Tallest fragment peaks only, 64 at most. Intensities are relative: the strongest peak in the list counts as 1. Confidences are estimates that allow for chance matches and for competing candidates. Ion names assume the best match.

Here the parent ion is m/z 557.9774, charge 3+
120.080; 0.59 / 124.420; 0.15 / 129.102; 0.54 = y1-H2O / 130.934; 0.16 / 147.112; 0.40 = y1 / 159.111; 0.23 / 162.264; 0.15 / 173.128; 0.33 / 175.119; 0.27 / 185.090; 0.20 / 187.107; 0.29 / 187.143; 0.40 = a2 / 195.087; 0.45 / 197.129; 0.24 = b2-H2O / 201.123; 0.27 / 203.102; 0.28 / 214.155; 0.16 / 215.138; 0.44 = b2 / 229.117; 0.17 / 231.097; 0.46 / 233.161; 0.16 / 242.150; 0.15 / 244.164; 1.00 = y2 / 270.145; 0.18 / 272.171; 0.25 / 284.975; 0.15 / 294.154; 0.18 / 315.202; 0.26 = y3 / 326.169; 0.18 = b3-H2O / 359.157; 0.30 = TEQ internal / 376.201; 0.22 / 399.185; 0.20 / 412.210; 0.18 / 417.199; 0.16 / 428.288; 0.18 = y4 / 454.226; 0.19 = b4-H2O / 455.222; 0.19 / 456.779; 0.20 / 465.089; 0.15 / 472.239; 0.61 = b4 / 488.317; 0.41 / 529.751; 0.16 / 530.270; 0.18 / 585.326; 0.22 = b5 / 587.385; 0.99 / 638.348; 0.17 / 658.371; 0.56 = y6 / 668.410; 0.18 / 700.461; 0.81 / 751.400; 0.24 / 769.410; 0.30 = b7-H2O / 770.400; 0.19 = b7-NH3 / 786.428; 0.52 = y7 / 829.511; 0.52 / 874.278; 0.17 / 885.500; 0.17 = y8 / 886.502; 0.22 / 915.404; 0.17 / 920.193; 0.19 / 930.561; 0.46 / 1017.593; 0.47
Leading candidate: ITEQITTVQTELAPK (very high)
PTMs: none | Chemical formula: C73H126N18O26 | Calculated monoisotopic mass: 1670.9091 Da | Matched intensity: 36% | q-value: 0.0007 | Neutral mass: 1670.910 Da | Order taken from the database: I1-T2, E3-Q4, T10-E11

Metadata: Sample origin: Caenorhabditis elegans. Sample details: material: embryos; treatment: heat stress (26 °C); extract: GFP-Trap immunoprecipitation. The protein sample was treated with trypsin for digestion. Fragmentation: HCD; instrument: Orbitrap Exploris 480.